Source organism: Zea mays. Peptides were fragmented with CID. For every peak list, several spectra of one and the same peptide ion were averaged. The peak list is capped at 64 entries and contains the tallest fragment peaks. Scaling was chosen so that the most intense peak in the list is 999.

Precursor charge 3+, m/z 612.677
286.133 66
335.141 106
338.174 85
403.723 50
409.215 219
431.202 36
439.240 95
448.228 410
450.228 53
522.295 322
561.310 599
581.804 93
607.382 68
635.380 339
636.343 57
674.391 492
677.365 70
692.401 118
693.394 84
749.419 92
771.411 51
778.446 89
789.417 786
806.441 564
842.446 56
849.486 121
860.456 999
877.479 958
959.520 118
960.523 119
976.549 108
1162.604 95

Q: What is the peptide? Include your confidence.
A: SLHALLGGGAVADLLLC[+57.0215]R
Reliability: almost certain

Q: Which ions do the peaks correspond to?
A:
286.133 int. VAD
335.141 y2
338.174 b3
403.723 b9^2
409.215 b4
431.202 y3-NH3
439.240 b10^2
448.228 y3
522.295 b5
561.310 y4
581.804 b13^2
607.382 a6
635.380 b6
674.391 y5
692.401 b7
693.394 b7+i
749.419 b8
771.411 y6-H2O
778.446 a9
789.417 y6
806.441 b9
842.446 y7-H2O
849.486 a10
860.456 y7
877.479 b10
959.520 y8
960.523 y8+i
976.549 b11
1162.604 b13

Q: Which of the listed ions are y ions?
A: y2, y3, y4, y5, y6, y7 and y8.

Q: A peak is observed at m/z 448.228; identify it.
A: m/z 448.228, ion y3, the last 3 residues (LCR), charge 1+.